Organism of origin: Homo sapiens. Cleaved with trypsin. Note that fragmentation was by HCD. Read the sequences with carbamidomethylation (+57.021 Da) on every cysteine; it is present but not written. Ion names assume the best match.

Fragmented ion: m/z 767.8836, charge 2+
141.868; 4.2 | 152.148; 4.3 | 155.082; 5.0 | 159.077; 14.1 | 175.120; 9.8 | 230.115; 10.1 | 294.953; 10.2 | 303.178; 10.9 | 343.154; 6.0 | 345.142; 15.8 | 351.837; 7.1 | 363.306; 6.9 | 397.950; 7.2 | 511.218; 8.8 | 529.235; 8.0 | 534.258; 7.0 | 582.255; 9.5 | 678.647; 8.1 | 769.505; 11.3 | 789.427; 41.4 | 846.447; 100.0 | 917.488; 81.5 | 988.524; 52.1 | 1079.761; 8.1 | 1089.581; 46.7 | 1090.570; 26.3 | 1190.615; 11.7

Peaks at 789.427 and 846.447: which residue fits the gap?
Subtraction gives 57.020, which matches the residue mass of glycine (G) (57.021).

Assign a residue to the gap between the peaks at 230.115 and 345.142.
That is a gap of 115.027, so it matches aspartate (D) (residue mass 115.027).

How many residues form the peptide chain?
15 residues long.

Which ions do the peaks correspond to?
y7 at 846.45, y8 at 917.49, y9 at 988.52, y10 at 1089.58, y6 at 789.43, b4 at 345.14, b2 at 159.08, y11 at 1190.62, y2 at 303.18, b3 at 230.12, y1 at 175.12, int(GP) at 155.08

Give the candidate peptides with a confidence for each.
TGADTTAAGPLFQ[+0.9840]QR
Estimated confidence: 0.90
Next best: TGADTTAAGPLFQQ[+0.9840]R, 0.10

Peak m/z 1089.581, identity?
Ion y10 is the peak at m/z 1089.581: the last 10 residues (TAAGPLFQQR), charge 1+.

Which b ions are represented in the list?
b2, b3 and b4.